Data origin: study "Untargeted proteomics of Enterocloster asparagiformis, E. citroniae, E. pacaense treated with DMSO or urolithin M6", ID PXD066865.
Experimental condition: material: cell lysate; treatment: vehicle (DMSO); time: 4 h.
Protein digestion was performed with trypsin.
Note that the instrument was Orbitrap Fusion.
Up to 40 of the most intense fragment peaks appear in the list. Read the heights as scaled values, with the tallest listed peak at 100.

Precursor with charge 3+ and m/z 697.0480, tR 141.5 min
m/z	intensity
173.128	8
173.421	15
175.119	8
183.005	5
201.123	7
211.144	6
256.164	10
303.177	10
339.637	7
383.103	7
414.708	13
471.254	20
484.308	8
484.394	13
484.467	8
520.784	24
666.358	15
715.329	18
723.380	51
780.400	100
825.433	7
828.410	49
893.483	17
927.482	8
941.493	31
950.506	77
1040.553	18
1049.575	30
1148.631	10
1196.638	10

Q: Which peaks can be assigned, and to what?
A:
175.119: y1
256.164: internal-VVG
303.177: y3
666.358: y6
715.329: b7
723.380: y7
780.400: y8
828.410: b8
893.483: y9
941.493: b9
950.506: y10
1040.553: b10
1049.575: y11

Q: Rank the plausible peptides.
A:
* IQGDSDVLLVVGIGGSYLGAR, probability 0.99

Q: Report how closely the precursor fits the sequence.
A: The deviation from the calculated m/z of 697.0478 is +0.3 ppm.

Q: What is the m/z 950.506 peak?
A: m/z 950.506: y10, the last 10 residues (GIGGSYLGAR), charge 1+.